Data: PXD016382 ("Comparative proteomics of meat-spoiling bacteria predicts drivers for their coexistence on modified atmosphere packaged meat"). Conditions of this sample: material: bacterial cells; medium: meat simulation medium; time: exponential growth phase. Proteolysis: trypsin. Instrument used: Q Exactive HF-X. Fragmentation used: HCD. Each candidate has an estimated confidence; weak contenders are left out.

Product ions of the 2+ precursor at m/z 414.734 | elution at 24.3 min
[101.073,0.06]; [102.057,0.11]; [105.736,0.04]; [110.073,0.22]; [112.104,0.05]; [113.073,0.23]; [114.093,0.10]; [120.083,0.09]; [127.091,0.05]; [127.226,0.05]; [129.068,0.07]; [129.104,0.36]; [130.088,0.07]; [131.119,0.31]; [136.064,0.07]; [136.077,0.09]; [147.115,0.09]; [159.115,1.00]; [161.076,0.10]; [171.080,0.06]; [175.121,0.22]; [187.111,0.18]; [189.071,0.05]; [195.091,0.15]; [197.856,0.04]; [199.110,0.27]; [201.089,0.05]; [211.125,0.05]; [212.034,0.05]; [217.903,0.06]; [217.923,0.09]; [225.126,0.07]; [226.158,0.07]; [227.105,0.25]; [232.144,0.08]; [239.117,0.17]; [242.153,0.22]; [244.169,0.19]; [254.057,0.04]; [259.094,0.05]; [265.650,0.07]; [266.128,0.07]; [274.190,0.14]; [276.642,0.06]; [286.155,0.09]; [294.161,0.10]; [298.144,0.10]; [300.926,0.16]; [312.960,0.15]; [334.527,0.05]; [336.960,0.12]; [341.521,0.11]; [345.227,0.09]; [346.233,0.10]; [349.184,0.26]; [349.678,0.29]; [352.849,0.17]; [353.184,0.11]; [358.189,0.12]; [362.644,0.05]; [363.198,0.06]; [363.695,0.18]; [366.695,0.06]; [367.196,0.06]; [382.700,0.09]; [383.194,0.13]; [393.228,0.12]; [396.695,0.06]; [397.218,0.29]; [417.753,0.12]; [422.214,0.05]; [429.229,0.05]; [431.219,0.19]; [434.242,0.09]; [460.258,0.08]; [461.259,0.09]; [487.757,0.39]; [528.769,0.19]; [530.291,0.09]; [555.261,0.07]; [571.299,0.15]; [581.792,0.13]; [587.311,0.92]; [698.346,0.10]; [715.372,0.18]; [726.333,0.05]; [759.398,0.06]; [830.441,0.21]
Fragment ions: 175.121: y1 | 393.228: y3 | 530.291: y4 | 265.650: y4++ | 587.311: y5 | 294.161: y5++ | 715.372: y6 | 358.189: y6++ | 242.153: b2 | 698.346: y6-NH3 | 349.678: y6-NH3++ | 225.126: b2-NH3 | 266.128: GHA internal | 101.073: imm Q | 110.073: imm H | 120.083: imm F
Best hit: LQGHAFR
Confidence in the match: 98%
Close rivals: none
Modified residues: none
Elemental formula: C37H57N13O9
Monoisotopic mass: 827.4402 Da
Intensity explained: 24%